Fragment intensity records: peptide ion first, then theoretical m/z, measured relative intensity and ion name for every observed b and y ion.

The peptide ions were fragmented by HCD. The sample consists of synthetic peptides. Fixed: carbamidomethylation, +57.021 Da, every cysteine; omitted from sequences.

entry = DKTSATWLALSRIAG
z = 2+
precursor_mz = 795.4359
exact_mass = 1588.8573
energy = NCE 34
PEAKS
(244.129,510) [b2+]; (345.177,350) [b3+];
(416.262,120) [y4+]; (604.294,70) [b6+];
(616.378,350) [y6+]; (665.859,110) [b12++];
(687.415,990) [y7+]; (737.922,100) [y14++];
(790.373,60) [b7+]; (800.499,870) [y8+];
(986.578,810) [y9+]; (1087.626,1000) [y10+];
(1158.663,490) [y11+]; (1245.695,910) [y12+];
(1346.743,910) [y13+]

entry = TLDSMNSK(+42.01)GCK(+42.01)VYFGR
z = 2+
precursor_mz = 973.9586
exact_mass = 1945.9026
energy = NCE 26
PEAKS
(175.119,50) [y1+]; (215.139,120) [b2+];
(232.140,380) [y2+]; (330.166,110) [b3+];
(379.209,410) [y3+]; (417.198,90) [b4+];
(542.272,820) [y4+]; (548.238,40) [b5+];
(599.805,10) [y9++]; (641.341,240) [y5+];
(643.322,10) [y10++]; (662.281,70) [b6+];
(700.343,30) [y11++]; (749.313,40) [b7+];
(765.863,40) [y12++]; (809.379,50) [y13++];
(811.446,160) [y6+]; (858.392,50) [b14++];
(866.893,30) [y14++]; (919.419,70) [b8+];
(971.477,180) [y7+]; (976.440,10) [b9+];
(1028.498,1000) [y8+]; (1136.471,30) [b10+];
(1198.604,340) [y9+]; (1285.636,450) [y10+];
(1306.577,50) [b11+]; (1399.679,450) [y11+];
(1405.645,70) [b12+]; (1530.719,90) [y12+];
(1568.708,10) [b13+]; (1617.751,70) [y13+];
(1715.777,10) [b14+]; (1732.778,80) [y14+]

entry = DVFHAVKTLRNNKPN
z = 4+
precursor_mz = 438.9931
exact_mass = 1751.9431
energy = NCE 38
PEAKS
(133.061,110) [y1+]; (215.103,80) [b2+];
(230.114,1000) [y2+]; (358.208,30) [y3+];
(464.600,310) [y12+++]; (472.251,10) [y4+];
(478.767,80) [y8++]; (499.230,30) [b4+];
(513.623,40) [y13+++]; (542.815,120) [y9++];
(570.267,30) [b5+]; (584.335,30) [b10++];
(586.294,10) [y5+]; (592.349,80) [y10++];
(627.867,200) [y11++]; (696.397,20) [y12++];
(742.395,20) [y6+]; (956.527,70) [y8+];
(1084.622,40) [y9+]

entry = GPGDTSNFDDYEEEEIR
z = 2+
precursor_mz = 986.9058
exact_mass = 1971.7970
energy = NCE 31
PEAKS
(155.081,350) [b2+]; (175.119,330) [y1+];
(212.103,240) [b3+]; (288.203,420) [y2+];
(327.130,540) [b4+]; (417.246,250) [y3+];
(428.178,190) [b5+]; (515.210,80) [b6+];
(546.288,350) [y4+]; (629.253,70) [b7+];
(675.331,370) [y5+]; (776.321,60) [b8+];
(804.373,420) [y6+]; (958.395,90) [y16++];
(967.437,740) [y7+]; (1006.375,60) [b10+];
(1082.464,610) [y8+]; (1197.491,1000) [y9+];
(1298.481,70) [b12+]; (1344.559,740) [y10+];
(1458.602,490) [y11+]; (1545.634,610) [y12+];
(1646.682,310) [y13+]; (1818.730,140) [y15+]

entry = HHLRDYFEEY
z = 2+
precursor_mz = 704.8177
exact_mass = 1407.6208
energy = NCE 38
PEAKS
(182.081,940) [y1+]; (275.125,1000) [b2+];
(330.172,830) [b5++]; (388.209,70) [b3+];
(411.704,400) [b6++]; (485.238,250) [b7++];
(544.310,110) [b4+]; (549.759,250) [b8++];
(614.281,80) [b9++]; (659.337,430) [b5+];
(822.401,340) [b6+]; (969.469,220) [b7+];
(1021.426,160) [y7+]; (1098.512,360) [b8+];
(1134.510,760) [y8+]; (1227.554,60) [b9+];
(1271.569,660) [y9+]

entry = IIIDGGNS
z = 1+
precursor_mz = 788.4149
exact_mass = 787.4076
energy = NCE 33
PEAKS
(220.093,150) [y2+]; (227.175,1000) [b2+];
(277.114,40) [y3+]; (334.136,70) [y4+];
(340.259,70) [b3+]; (449.163,120) [y5+];
(455.286,110) [b4+]; (562.247,240) [y6+];
(569.329,40) [b6+]; (675.331,70) [y7+]

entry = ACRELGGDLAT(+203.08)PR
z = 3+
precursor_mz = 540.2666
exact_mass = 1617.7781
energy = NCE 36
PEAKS
(175.119,160) [y1+]; (232.075,100) [b2+];
(272.172,300) [y2+]; (388.176,150) [b3+];
(430.190,100) [b8++]; (486.732,30) [b9++];
(517.219,80) [b4+]; (576.299,80) [y3+];
(630.303,50) [b5+]; (647.336,320) [y4+];
(744.346,30) [b7+]; (760.420,30) [y5+];
(859.373,1000) [b8+]; (972.457,80) [b9+]

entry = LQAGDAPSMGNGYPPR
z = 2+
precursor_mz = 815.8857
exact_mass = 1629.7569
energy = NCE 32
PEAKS
(175.119,60) [y1+]; (242.150,350) [b2+];
(272.172,30) [y2+]; (313.187,80) [b3+];
(369.224,350) [y3+]; (485.235,20) [b5+];
(532.288,30) [y4+]; (538.253,130) [y10++];
(556.273,20) [b6+]; (589.309,50) [y5+];
(703.352,30) [y6+]; (760.374,150) [y7+];
(891.414,70) [y8+]; (978.446,90) [y9+];
(1075.499,1000) [y10+]; (1146.536,390) [y11+];
(1261.563,90) [y12+]; (1262.547,10) [b13+];
(1318.584,230) [y13+]; (1389.622,530) [y14+]

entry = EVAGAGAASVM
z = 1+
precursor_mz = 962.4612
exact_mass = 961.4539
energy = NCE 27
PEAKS
(229.118,60) [b2+]; (249.127,60) [y2+];
(336.159,60) [y3+]; (357.177,130) [b4+];
(407.196,30) [y4+]; (428.214,340) [b5+];
(478.233,30) [y5+]; (485.235,290) [b6+];
(535.254,100) [y6+]; (556.273,1000) [b7+];
(606.292,50) [y7+]; (627.310,860) [b8+];
(663.313,110) [y8+]; (714.342,410) [b9+];
(734.350,130) [y9+]; (813.410,140) [b10+]

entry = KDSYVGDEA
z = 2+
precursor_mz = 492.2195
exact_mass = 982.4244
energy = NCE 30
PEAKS
(219.098,150) [y2+]; (244.129,290) [b2+];
(297.150,40) [b5++]; (331.161,90) [b3+];
(334.124,30) [y3+]; (383.174,30) [b7++];
(391.146,80) [y4+]; (490.214,50) [y5+];
(494.225,340) [b4+]; (593.293,630) [b5+];
(650.314,230) [b6+]; (765.341,1000) [b7+];
(894.384,440) [b8+]

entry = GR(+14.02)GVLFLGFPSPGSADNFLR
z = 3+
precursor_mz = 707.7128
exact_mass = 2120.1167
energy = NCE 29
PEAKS
(175.119,20) [y1+]; (379.240,20) [b7++];
(407.750,60) [b8++]; (481.285,40) [b9++];
(488.746,1000) [y9++]; (497.319,20) [b5+];
(529.811,10) [b10++]; (532.262,80) [y10++];
(549.314,80) [y4+]; (580.788,450) [y11++];
(644.388,80) [b6+]; (654.323,60) [y12++];
(664.341,40) [y5+]; (735.378,70) [y6+];
(757.472,120) [b7+]; (814.493,580) [b8+];
(822.410,60) [y7+]; (879.432,160) [y8+];
(961.562,940) [b9+]; (976.485,640) [y9+];
(1063.517,170) [y10+]; (1145.647,150) [b11+];
(1160.569,660) [y11+]; (1364.659,30) [y13+]

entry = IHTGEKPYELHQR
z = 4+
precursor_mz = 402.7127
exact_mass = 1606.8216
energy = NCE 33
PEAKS
(175.119,530) [y1+]; (220.622,460) [y3++];
(251.150,880) [b2+]; (277.164,280) [y4++];
(303.178,700) [y2+]; (314.831,470) [y7+++];
(341.685,90) [y5++]; (352.198,120) [b3+];
(409.219,60) [b4+]; (419.551,70) [y10+++];
(423.217,510) [y6++]; (440.236,980) [y3+];
(453.233,160) [y11+++]; (463.740,60) [b8++];
(471.743,1000) [y7++]; (498.920,160) [y12+++];
(528.261,40) [b9++]; (535.791,140) [y8++];
(538.262,110) [b5+]; (553.320,710) [y4+];
(600.312,10) [y9++]; (628.823,90) [y10++];
(666.357,40) [b6+]; (679.347,100) [y11++];
(682.363,930) [y5+]; (845.426,710) [y6+];
(926.473,30) [b8+]; (942.479,630) [y7+];
(1055.516,10) [b9+]

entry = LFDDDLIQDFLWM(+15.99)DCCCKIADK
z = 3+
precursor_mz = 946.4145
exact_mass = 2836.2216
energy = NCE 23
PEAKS
(147.113,11) [y1+]; (261.160,242) [b2+];
(376.187,95) [b3+]; (491.214,42) [b4+];
(527.728,21) [y8++]; (606.241,84) [b5+];
(719.325,105) [b6+]; (751.798,74) [y11++];
(808.340,42) [y12++]; (832.409,74) [b7+];
(881.875,74) [y13++]; (939.388,189) [y14++];
(960.467,42) [b8+]; (1003.417,516) [y15++];
(1054.448,42) [y8+]; (1059.959,411) [y16++];
(1116.501,179) [y17++]; (1174.015,158) [y18++];
(1231.528,263) [y19++]; (1289.042,1000) [y20++];
(1362.576,147) [y21++]

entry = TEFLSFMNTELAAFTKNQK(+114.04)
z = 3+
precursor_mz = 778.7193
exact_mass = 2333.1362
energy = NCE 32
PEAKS
(231.098,1000) [b2+]; (261.156,100) [y1+];
(378.166,440) [b3+]; (389.214,180) [y2+];
(440.238,30) [y6++]; (475.756,20) [y7++];
(491.250,50) [b4+]; (567.817,20) [y9++];
(578.282,30) [b5+]; (631.352,140) [y4+];
(632.338,50) [y10++]; (725.350,20) [b6+];
(732.400,330) [y5+]; (739.884,20) [y12++];
(805.404,100) [y13++]; (856.391,20) [b7+];
(878.938,40) [y14++]; (879.468,460) [y6+];
(922.454,70) [y15++]; (950.505,530) [y7+];
(978.996,30) [y16++]; (1021.543,570) [y8+];
(1052.530,30) [y17++]; (1071.482,20) [b9+];
(1134.627,320) [y9+]; (1263.669,150) [y10+];
(1364.717,100) [y11+]; (1478.760,110) [y12+];
(1609.800,30) [y13+]